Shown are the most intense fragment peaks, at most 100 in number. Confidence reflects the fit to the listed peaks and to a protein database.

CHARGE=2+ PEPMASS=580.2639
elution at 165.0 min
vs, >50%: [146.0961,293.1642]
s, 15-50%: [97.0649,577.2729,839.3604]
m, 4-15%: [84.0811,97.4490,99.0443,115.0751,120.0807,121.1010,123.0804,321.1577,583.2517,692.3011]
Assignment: SSFNFEC(cam)LR
Est. probability: 0.60
Other candidates: other (confidence 0.40)
Neutral mass: 1158.513 Da
What each peak is: 577.2729: y4 | 583.2517: b5 | 120.0807: imm(F)

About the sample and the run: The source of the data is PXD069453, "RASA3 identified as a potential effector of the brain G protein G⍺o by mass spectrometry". Origin (species): Mus musculus. Sample details: material: whole brain lysate immunoprecipitate; treatment: anti-Gαo IP, GDP; dose: 100 µM nucleotide; extract: gel plug in-gel tryptic digest. Proteins were cut into peptides with trypsin. Measurements were performed with Q Exactive Plus as the instrument.